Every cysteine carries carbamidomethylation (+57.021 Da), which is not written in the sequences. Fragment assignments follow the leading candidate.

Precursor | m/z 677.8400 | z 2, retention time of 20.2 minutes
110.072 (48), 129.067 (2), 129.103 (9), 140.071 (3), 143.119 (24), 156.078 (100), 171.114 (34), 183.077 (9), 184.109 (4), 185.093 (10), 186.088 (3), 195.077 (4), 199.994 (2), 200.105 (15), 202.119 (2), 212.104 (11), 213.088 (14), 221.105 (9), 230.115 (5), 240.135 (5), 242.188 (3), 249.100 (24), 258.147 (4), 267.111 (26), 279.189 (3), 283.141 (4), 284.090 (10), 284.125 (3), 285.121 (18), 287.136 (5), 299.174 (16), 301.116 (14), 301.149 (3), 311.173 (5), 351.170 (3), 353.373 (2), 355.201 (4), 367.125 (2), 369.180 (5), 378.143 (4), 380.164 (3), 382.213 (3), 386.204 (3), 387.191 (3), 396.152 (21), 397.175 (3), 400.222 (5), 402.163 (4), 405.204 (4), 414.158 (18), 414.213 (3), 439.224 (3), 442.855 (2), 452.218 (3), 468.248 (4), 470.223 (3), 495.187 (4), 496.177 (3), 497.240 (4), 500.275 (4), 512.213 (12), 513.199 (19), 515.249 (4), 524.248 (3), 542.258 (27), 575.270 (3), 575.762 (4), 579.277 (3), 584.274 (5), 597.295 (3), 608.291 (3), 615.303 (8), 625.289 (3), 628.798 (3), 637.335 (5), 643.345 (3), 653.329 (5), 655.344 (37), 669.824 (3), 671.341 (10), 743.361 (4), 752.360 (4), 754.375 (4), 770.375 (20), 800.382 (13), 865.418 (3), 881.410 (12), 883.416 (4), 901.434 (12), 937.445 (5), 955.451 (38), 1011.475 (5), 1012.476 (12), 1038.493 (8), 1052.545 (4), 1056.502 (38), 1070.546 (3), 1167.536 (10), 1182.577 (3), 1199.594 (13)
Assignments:
110.072 immonium H
143.119 a2
156.078 y1
171.114 b2
186.088 internal GQ
200.105 internal AQ
202.119 internal QT-CO
212.104 internal QT-H2O
230.115 internal QT
240.135 internal KE-H2O
242.188 internal LK
258.147 internal KE
267.111 y2-H2O
285.121 y2
287.136 internal QTG
299.174 b3
301.116 internal GQD
369.180 internal KEE-H2O
382.213 b4-H2O
387.191 internal KEE
396.152 y3-H2O
400.222 b4
402.163 internal TGQD
500.275 internal LKEE
524.248 y4-H2O
542.258 y4
584.274 y10-NH3++
637.335 y5-H2O
655.344 y5
752.360 y6-H2O
770.375 y6
881.410 y7-NH3
937.445 y8-H2O
955.451 y8
1038.493 y9-H2O
1052.545 b10-H2O
1056.502 y9
1070.546 b10
1167.536 y10-NH3
1182.577 b11-NH3
1199.594 b11
Candidate: VAQTGQDLKEEH (0.99)
Modifications: none
Share of listed intensity explained: 65%
Backbone bonds with an ion: 8 of 11
From protein: Translation initiation factor eIF2B subunit alpha (EIF2B1, Q14232)
Position in protein: 259-270

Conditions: Taxonomy: Homo sapiens. The peptide ions were fragmented by HCD.